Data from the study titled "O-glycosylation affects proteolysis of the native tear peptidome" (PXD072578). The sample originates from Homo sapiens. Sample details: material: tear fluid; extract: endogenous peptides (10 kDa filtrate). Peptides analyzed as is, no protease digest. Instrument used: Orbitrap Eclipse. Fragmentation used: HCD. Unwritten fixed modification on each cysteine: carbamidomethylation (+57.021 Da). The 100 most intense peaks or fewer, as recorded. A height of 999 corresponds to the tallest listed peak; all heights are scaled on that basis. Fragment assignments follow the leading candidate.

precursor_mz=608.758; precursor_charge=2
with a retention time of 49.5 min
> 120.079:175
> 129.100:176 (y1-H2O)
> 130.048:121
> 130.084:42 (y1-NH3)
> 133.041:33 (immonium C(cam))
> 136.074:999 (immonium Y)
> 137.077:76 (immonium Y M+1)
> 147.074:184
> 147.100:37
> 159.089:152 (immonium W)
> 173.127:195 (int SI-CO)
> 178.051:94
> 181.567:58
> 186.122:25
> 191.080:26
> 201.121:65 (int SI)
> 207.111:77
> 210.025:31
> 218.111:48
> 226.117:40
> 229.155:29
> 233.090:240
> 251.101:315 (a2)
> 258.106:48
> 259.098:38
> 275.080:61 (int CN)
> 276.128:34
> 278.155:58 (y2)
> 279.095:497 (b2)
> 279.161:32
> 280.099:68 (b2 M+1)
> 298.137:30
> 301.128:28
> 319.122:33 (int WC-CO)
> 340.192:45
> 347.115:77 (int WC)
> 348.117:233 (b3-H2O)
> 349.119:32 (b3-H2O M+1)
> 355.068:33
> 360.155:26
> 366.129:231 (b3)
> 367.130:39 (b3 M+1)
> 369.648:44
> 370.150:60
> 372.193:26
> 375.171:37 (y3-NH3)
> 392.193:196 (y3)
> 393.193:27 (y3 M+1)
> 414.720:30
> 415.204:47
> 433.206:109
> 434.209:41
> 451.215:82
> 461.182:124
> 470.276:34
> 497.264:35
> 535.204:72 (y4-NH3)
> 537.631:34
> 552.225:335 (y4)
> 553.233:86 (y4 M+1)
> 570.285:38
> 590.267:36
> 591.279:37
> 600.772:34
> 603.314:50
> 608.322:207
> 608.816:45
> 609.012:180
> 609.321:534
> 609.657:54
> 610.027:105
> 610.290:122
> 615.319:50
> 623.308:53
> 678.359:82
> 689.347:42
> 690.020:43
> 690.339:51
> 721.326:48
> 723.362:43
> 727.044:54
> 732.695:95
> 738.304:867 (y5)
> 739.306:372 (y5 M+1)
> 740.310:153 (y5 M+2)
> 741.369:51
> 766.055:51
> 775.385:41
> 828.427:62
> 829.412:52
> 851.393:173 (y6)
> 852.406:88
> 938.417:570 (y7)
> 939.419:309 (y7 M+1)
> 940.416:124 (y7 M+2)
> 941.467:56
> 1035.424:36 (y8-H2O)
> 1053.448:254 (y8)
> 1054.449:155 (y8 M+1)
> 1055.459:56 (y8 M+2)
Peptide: YDSIWCNMK
Posterior probability: 99%
Other contenders: none close
Calculated mass: 1215.5053 Da; Bond coverage: 7 of 8; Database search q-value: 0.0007; Source protein: Mammaglobin-B (SCGB2A1, O75556); Position in protein: 85-93; Species: Homo sapiens; Neutral mass: 1215.501 Da; Residues whose order the peaks leave open: M8-K9